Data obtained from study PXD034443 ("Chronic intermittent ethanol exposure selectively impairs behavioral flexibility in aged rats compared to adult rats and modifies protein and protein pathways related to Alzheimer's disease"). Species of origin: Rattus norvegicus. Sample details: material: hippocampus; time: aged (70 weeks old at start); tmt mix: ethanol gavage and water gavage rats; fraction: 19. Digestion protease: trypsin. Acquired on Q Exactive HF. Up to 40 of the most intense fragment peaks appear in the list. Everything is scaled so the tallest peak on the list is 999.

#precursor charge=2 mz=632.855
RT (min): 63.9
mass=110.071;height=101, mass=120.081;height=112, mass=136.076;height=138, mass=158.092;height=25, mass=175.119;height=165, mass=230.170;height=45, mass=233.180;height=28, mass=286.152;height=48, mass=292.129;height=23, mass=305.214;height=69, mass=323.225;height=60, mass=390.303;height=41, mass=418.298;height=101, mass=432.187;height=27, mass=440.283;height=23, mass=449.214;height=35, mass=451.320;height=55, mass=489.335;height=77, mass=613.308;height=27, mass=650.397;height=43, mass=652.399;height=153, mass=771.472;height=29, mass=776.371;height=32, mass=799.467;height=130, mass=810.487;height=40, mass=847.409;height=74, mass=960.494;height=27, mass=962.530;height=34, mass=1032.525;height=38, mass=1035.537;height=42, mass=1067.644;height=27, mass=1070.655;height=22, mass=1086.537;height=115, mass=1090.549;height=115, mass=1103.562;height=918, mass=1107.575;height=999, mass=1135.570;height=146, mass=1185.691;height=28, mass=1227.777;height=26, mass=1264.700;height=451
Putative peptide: [TMTpro]-LAYFYQR
Estimated confidence: 0.99
Modified residues: a TMTpro tag on the N-terminus
Bonds covered: 6 of 6
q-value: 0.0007
Precursor neutral mass: 1263.695 Da
Interpreted peaks: 120.081 -> Imm-F | 136.076 -> Imm-Y | 158.092 -> y1-NH3 | 175.119 -> y1 | 286.152 -> y2-NH3 | 305.214 -> intact tag | 390.303 -> a1 | 418.298 -> b1 | 449.214 -> y3-NH3 | 489.335 -> b2 | 613.308 -> y4 | 652.399 -> b3 | 771.472 -> a4 | 776.371 -> y5 | 799.467 -> b4 | 847.409 -> y6 | 962.530 -> b5 | 1264.700 -> parent